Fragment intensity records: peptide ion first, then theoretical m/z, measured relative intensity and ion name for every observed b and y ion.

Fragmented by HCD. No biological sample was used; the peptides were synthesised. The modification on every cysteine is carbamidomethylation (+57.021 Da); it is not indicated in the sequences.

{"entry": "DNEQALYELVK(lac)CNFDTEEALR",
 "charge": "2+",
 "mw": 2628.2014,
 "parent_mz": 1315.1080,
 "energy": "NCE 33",
 "peak_list": [[175.119,39,"y1"],[230.077,35,"b2"],[288.203,14,"y2"],[359.120,38,"b3"],[359.240,31,"y3"],[487.178,24,"b4"],[488.283,27,"y4"],[558.215,75,"b5"],[617.325,21,"y5"],[671.299,22,"b6"],[718.373,100,"y6"],[833.400,26,"y7"],[834.363,8,"b7"],[963.405,7,"b8"],[980.468,21,"y8"],[1094.511,38,"y9"],[1175.558,6,"b10"]]}

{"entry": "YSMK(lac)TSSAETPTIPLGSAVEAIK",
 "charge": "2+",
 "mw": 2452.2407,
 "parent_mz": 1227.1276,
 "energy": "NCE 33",
 "peak_list": [[147.113,4,"y1"],[251.103,4,"b2"],[260.197,4,"y2"],[331.234,5,"y3"],[382.143,1,"b3"],[460.277,7,"y4"],[559.345,9,"y5"],[582.259,8,"b4"],[630.382,6,"y6"],[683.307,4,"b5"],[717.414,6,"y7"],[770.339,2,"b6"],[774.436,13,"y8"],[887.520,1,"y9"],[984.572,100,"y10"],[1036.560,5,"y20++"],[1057.451,2,"b9"],[1097.656,5,"y11"],[1158.498,3,"b10"],[1198.704,3,"y12"],[1295.757,58,"y13"],[1396.805,15,"y14"],[1525.847,9,"y15"],[1596.884,6,"y16"],[1683.916,3,"y17"],[1770.948,5,"y18"],[1871.996,4,"y19"]]}

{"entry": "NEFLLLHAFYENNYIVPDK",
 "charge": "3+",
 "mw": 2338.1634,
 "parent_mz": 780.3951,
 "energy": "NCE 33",
 "peak_list": [[147.113,28,"y1"],[244.093,32,"b2"],[262.140,13,"y2"],[359.193,100,"y3"],[391.161,26,"b3"],[458.261,25,"y4"],[504.245,5,"b4"],[571.345,5,"y5"],[734.408,5,"y6"],[938.509,6,"b8"],[962.494,3,"y8"],[1085.578,7,"b9"],[1248.641,4,"b10"],[1377.684,4,"b11"],[1401.668,6,"y11"],[1472.706,4,"y12"],[1609.765,4,"y13"]]}

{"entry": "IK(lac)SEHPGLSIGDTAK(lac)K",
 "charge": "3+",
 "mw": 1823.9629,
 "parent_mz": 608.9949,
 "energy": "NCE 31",
 "peak_list": [[147.113,41,"y1"],[201.123,7,"b3++"],[260.160,1,"y4++"],[314.207,58,"b2"],[317.674,1,"y5++"],[334.174,8,"b5++"],[346.185,1,"y6++"],[347.229,47,"y2"],[382.701,4,"b6++"],[401.239,10,"b3"],[402.727,4,"y7++"],[411.211,44,"b7++"],[418.266,13,"y3"],[467.753,16,"b8++"],[511.269,26,"b9++"],[519.314,45,"y4"],[530.282,13,"b4"],[531.295,3,"y10++"],[567.811,1,"b10++"],[579.822,56,"y11++"],[596.322,1,"b11++"],[634.341,14,"y5"],[648.351,16,"y12++"],[653.836,3,"b12++"],[667.341,58,"b5"],[691.362,100,"y6"],[704.359,7,"b13++"],[712.873,5,"y13++"],[739.878,1,"b14++"],[756.389,79,"y14++"],[764.394,1,"b6"],[804.446,26,"y7"],[821.415,13,"b7"],[839.936,1,"b15++"],[856.447,74,"y15++"],[891.478,48,"y8"],[934.499,5,"b8"],[1004.562,25,"y9"],[1021.531,19,"b9"],[1061.584,19,"y10"],[1134.615,1,"b10"],[1158.636,54,"y11"],[1191.637,1,"b11"],[1295.695,1,"y12"],[1306.664,2,"b12"],[1478.749,1,"b14"]]}

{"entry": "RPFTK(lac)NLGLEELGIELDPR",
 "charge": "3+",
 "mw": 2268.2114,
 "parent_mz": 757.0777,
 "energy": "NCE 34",
 "peak_list": [[175.119,7,"y1"],[254.161,3,"b2"],[272.172,100,"y2"],[315.166,1,"y5++"],[387.199,1,"y3"],[401.230,1,"b3"],[408.722,3,"b6++"],[456.761,1,"y8++"],[465.264,4,"b7++"],[493.775,8,"b8++"],[500.283,3,"y4"],[502.277,1,"b4"],[550.317,4,"b9++"],[614.838,4,"b10++"],[629.325,10,"y5"],[670.856,1,"y12++"],[679.359,4,"b11++"],[702.393,3,"b5"],[764.412,1,"b13++"],[799.431,27,"y7"],[816.436,9,"b6"],[912.515,8,"y8"],[929.520,8,"b7"],[986.542,25,"b8"],[1041.557,5,"y9"],[1099.626,12,"b9"],[1170.600,4,"y10"],[1228.668,9,"b10"],[1283.684,1,"y11"],[1340.706,2,"y12"],[1357.711,14,"b11"],[1470.795,1,"b12"],[1527.817,4,"b13"]]}

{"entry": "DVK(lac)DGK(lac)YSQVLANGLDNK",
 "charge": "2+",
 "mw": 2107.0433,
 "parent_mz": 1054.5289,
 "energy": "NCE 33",
 "peak_list": [[147.113,28,"y1"],[215.103,15,"b2"],[261.156,54,"y2"],[376.183,41,"y3"],[415.219,76,"b3"],[489.267,12,"y4"],[530.246,13,"b4"],[546.288,64,"y5"],[587.267,13,"b5"],[660.331,63,"y6"],[661.341,7,"y12++"],[731.368,100,"y7"],[787.383,24,"b6"],[844.452,75,"y8"],[943.521,34,"y9"],[950.447,8,"b7"],[1037.479,92,"b8"],[1071.579,12,"y10"],[1158.611,49,"y11"],[1321.675,57,"y12"],[1578.812,19,"y14"],[1693.839,19,"y15"]]}

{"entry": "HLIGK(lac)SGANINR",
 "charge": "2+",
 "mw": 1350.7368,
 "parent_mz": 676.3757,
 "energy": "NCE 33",
 "peak_list": [[175.119,8,"y1"],[251.150,67,"b2"],[289.162,2,"y2"],[364.234,10,"b3"],[402.246,1,"y3"],[421.256,2,"b4"],[516.289,2,"y4"],[587.326,1,"y5"],[621.372,4,"b5"],[644.347,9,"y6"],[708.404,1,"b6"],[731.379,19,"y7"],[931.496,7,"y8"],[950.505,2,"b9"],[988.517,58,"y9"],[1063.589,1,"b10"],[1101.601,100,"y10"],[1214.685,22,"y11"]]}

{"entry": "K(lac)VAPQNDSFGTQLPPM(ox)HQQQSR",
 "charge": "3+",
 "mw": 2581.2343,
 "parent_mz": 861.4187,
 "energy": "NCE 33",
 "peak_list": [[175.119,18,"y1"],[262.151,4,"y2"],[300.192,58,"b2"],[371.229,53,"b3"],[390.210,7,"y3"],[518.268,8,"y4"],[562.767,58,"y9++"],[646.327,14,"y5"],[783.386,14,"y6"],[825.410,5,"b7"],[993.958,5,"y17++"],[1027.474,18,"y8"],[1057.987,5,"y18++"],[1106.514,21,"y19++"],[1124.527,100,"y9"],[1142.032,5,"y20++"],[1237.611,9,"y10"]]}

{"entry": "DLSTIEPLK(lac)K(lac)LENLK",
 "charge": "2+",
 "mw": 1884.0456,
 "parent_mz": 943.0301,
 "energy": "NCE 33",
 "peak_list": [[147.113,10,"y1"],[229.118,48,"b2"],[260.197,6,"y2"],[316.150,6,"b3"],[374.240,10,"y3"],[417.198,8,"b4"],[503.282,14,"y4"],[530.282,2,"b5"],[565.345,1,"y8++"],[613.871,17,"y9++"],[616.366,20,"y5"],[659.325,1,"b6"],[813.435,2,"b13++"],[816.483,26,"y6"],[1016.599,20,"y7"],[1069.578,3,"b9"],[1129.683,7,"y8"],[1226.735,100,"y9"],[1355.778,37,"y10"],[1468.862,8,"y11"],[1569.910,3,"y12"],[1656.942,2,"y13"]]}

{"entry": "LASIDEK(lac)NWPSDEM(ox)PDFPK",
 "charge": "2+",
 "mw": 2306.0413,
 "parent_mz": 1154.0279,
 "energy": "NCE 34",
 "peak_list": [[147.113,18,"y1"],[185.128,33,"b2"],[244.166,67,"y2"],[272.160,38,"b3"],[391.234,32,"y3"],[506.261,9,"y4"],[603.314,100,"y5"],[750.349,17,"y6"],[943.473,10,"b8"],[1081.451,11,"y9"],[1178.503,91,"y10"],[1364.583,20,"y11"],[1478.626,16,"y12"]]}